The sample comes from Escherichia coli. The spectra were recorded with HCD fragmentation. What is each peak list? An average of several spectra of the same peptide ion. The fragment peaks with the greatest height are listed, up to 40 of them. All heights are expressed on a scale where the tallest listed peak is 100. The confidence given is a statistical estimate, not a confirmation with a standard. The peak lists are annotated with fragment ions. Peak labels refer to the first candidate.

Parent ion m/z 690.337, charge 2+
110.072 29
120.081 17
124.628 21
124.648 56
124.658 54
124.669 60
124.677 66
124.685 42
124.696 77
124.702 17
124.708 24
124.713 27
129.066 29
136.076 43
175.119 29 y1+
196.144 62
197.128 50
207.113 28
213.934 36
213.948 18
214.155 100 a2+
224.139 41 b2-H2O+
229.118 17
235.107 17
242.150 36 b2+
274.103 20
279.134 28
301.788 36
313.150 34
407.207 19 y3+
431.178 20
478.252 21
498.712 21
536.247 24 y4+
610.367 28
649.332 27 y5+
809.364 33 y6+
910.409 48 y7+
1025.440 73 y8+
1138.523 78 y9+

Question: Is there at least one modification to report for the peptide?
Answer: Reportable modification: yes; carbamidomethylation on C6.

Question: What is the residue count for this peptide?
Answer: Residue count: 11.

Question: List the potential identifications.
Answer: QIIDTC[Carbamidomethyl]LEMTR
ID confidence: confident
Not ruled out: none